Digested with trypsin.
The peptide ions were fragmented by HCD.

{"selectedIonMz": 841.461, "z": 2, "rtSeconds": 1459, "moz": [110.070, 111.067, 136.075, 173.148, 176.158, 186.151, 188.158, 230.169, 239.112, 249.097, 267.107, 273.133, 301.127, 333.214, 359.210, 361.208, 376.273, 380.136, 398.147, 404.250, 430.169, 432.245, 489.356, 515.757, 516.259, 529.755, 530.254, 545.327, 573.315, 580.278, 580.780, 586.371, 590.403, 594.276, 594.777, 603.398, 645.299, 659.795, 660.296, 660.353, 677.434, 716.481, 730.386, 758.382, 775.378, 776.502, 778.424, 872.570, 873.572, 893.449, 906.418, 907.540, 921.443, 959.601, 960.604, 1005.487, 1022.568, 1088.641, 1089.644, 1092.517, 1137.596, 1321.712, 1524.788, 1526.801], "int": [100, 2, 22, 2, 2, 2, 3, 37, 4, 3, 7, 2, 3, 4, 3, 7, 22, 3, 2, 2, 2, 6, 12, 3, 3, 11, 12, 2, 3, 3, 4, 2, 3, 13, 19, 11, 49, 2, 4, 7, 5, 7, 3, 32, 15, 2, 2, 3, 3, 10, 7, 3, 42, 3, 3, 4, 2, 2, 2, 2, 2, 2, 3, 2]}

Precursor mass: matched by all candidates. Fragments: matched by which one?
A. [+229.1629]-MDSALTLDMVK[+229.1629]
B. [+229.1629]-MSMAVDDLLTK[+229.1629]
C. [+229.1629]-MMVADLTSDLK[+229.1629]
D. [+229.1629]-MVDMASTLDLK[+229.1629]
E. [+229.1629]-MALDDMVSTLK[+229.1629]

(E)
Compare the matched b and y ions: 3 for A, 5 for B, 4 for C, 4 for D and 17 for E.

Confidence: firm
Assignments:
376.273 y1 +K[+229.1629]
489.356 y2 +L
590.403 y3 +T
677.434 y4 +S
776.502 y5 +V
907.540 y6 +M
1022.568 y7 +D
1137.596 y8 +D
1321.712 y10 +AL
361.208 b1 +[+229.1629]-M
432.245 b2 +A
545.327 b3 +L
660.353 b4 +D
775.378 b5 +D
906.418 b6 +M
1005.487 b7 +V
1092.517 b8 +S
333.214 a1
404.250 a2
230.169 tag ion